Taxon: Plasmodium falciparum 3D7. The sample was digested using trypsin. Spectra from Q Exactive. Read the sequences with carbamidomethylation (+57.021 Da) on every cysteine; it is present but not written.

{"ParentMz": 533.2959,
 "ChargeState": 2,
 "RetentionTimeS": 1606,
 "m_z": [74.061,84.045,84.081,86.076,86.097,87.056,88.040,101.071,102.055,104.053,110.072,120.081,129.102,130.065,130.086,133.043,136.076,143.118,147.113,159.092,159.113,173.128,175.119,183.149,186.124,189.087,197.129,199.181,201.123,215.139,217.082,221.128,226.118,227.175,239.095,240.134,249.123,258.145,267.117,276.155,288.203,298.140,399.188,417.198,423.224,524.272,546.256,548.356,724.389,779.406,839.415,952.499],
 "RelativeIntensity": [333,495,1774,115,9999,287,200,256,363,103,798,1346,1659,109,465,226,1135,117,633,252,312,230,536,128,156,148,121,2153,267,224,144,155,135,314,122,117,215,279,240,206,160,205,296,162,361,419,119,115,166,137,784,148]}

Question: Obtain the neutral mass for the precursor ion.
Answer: The calculation (m/z − 1.00728) × 2 returns 1064.577 Da.

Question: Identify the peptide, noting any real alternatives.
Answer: IIDSITFEK (99%)

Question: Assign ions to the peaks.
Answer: {"Imm-T": 74.061, "Imm-E-H2O": 84.045, "Imm-K-NH3": 84.081, "Imm-L/I": 86.097, "Imm-D": 88.040, "Imm-E": 102.055, "Imm-F": 120.081, "y1-H2O": 129.102, "y1-NH3": 130.086, "y1": 147.113, "internal SI-CO": 173.128, "internal IT-H2O": 197.129, "a2": 199.181, "internal SI": 201.123, "internal IT": 215.139, "internal TF-CO": 221.128, "b2": 227.175, "internal TF": 249.123, "y2-H2O": 258.145, "y2": 276.155, "internal DSIT": 417.198, "y3": 423.224, "y4": 524.272, "y6": 724.389, "y7": 839.415, "y8": 952.499}

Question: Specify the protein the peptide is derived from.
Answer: ATP-dependent RNA helicase DDX60, putative (PF3D7_0903400, Q8I3B4), residues 2234 to 2242.

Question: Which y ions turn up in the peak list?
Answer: y1, y2, y3, y4, y6, y7 and y8.